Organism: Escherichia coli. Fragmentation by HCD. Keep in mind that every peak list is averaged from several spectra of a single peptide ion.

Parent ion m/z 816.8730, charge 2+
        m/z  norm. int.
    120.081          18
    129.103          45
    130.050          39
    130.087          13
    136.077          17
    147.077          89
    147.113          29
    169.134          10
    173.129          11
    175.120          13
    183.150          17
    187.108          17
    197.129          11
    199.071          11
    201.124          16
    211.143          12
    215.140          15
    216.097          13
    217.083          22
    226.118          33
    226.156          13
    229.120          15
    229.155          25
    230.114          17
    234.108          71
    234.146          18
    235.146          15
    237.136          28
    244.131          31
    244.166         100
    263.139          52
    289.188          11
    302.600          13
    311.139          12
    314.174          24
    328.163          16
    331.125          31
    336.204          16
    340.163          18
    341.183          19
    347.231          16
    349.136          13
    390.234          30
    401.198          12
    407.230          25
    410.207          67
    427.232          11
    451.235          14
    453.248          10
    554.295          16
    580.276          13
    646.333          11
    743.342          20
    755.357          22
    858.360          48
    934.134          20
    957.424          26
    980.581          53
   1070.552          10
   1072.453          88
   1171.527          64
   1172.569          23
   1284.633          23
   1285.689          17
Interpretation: VHVDEYDVDVIDSQ (99%)
Mods: none | Formula: C70H105N17O28 | Explained intensity: 40% | Species: Escherichia coli
Identified fragments: 130.050 [y1-NH3], 136.077 [imm. Y], 147.077 [y1], 216.097 [y2-H2O], 217.083 [y2-NH3], 234.108 [y2], 237.136 [b2], 314.174 [int(VDV)], 331.125 [y3-H2O], 336.204 [b3], 349.136 [y3], 451.235 [b4], 580.276 [b5], 743.342 [b6], 858.360 [b7], 957.424 [b8], 1072.453 [b9], 1171.527 [b10], 1284.633 [b11]